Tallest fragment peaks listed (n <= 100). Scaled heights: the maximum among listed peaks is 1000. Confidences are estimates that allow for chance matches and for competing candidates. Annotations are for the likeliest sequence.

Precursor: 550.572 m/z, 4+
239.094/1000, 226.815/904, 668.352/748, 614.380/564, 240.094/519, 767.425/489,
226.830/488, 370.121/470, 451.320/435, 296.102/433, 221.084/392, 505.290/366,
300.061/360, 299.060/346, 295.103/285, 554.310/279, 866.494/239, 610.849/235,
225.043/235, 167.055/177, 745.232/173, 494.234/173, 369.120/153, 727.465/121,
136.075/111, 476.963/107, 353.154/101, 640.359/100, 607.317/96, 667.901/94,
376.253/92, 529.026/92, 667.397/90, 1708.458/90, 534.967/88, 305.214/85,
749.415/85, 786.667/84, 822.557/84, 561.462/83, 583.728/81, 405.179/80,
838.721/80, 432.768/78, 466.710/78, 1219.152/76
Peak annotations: b3 = 668.352, y2 = 614.380, b4 = 767.425, y1 = 451.320, b2 = 505.290, y7(2+) = 554.310, b5 = 866.494, y8(2+) = 610.849, y3 = 727.465, Y immonium = 136.075, a3 = 640.359, y9(2+) M+1 = 667.901, b1 = 376.253, y9(2+) = 667.397, tag ion = 305.214, b4-H2O = 749.415, y4(2+) = 432.768
Candidate: (tmtpro)-AEYVVILAGDHIYK(tmtpro) (near certain, 99%)
Modifications: a TMTpro tag on the N-terminus and a TMTpro tag on K14
Molecular formula: C91[13C]14H165N19[15N]4O27
Calculated mass: 2198.2596 Da
Intensity explained: 36%
Measured neutral mass: 2198.259 Da
Order not shown by the fragments: A8-D10

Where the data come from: Proteolytic enzyme: trypsin. Instrument | Orbitrap Fusion Lumos.